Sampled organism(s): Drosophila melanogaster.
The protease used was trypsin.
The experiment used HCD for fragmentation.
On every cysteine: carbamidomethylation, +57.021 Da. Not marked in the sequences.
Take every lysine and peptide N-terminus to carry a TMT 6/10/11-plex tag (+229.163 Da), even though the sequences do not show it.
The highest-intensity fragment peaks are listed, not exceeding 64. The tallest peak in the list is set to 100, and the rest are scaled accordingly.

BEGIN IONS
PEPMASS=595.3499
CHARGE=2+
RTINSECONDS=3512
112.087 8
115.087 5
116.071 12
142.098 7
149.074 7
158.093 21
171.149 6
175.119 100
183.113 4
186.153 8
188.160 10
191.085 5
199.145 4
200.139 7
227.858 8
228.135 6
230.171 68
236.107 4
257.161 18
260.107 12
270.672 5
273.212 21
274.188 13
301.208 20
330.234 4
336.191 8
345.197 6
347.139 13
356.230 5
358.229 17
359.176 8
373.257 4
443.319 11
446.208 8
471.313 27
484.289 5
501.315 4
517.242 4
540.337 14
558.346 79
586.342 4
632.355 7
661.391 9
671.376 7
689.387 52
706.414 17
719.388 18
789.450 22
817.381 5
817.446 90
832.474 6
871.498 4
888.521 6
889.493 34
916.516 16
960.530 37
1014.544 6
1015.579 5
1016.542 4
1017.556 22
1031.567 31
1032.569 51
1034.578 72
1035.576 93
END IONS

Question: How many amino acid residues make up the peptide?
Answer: It has 9 residues.

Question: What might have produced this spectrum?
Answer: AGLSMQVVR
Probability correct: 0.99
Close rivals: n/a

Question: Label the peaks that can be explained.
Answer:
- immonium R-NH3, 112.087
- y1-NH3, 158.093
- internal VV-CO, 171.149
- y1, 175.119
- internal VV, 199.145
- internal QV-CO, 200.139
- internal QV, 228.135
- tag ion, 230.171
- y2-NH3, 257.161
- internal MQ, 260.107
- a1, 273.212
- y2, 274.188
- b1, 301.208
- a2, 330.234
- internal SMQ, 347.139
- y3-NH3, 356.230
- b2, 358.229
- internal MQV, 359.176
- y3, 373.257
- a3, 443.319
- internal SMQV, 446.208
- b3, 471.313
- y4-NH3, 484.289
- y4, 501.315
- b4-H2O, 540.337
- b4, 558.346
- p-H2O++, 586.342
- y5, 632.355
- a5, 661.391
- b5-H2O, 671.376
- b5, 689.387
- y6, 719.388
- a6, 789.450
- b6, 817.446
- y7, 832.474
- a7, 888.521
- y8, 889.493
- b7, 916.516
- b8, 1015.579

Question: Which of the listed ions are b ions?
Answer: b1, b2, b3, b4, b5, b6, b7 and b8.

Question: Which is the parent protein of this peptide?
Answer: Small ubiquitin-related modifier (Sumo, O97102), residues 46 to 54.